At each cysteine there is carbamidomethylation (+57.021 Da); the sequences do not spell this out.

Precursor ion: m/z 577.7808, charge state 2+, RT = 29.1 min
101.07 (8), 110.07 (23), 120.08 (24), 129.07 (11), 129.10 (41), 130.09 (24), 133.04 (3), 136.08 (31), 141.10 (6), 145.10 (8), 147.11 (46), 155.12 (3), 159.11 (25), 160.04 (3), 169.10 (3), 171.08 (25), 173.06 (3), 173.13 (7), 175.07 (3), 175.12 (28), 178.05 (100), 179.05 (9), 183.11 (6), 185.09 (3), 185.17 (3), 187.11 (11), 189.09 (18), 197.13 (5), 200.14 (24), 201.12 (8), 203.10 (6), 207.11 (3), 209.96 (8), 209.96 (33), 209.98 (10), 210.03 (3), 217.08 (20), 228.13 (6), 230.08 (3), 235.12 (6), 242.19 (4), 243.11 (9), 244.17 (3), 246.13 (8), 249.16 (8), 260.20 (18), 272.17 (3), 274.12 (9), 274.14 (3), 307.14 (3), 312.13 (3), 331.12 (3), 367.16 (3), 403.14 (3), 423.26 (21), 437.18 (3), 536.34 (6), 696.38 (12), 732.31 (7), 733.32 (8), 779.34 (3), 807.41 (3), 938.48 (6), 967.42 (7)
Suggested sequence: TDNQCIYLK
How sure: 99%
Other possibilities: none in contention
PTMs: only the fixed ones | Explained intensity: 35% | Backbone bonds with an ion: 7 of 8 | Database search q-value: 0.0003 | Measured neutral mass: 1153.547 Da
Assigned peaks:
147.11	y1
129.10	y1-18
136.08	immonium Y
130.09	y1-17
423.26	y3
217.08	b2
189.09	a2
260.20	y2
696.38	y5
101.07	immonium Q
536.34	y4
938.48	y7
242.19	y2-18
807.41	y6-17
437.18	CIY internal
403.14	NQC internal
133.04	immonium C(cam)
331.12	b3

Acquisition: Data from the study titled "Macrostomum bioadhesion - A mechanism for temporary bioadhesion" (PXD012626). Species: Macrostomum lignano. Sample conditions: strain: DV1; material: tail tissue; extract: deglycosylated. Protein cleavage by trypsin. Spectra were recorded on Q Exactive using HCD fragmentation.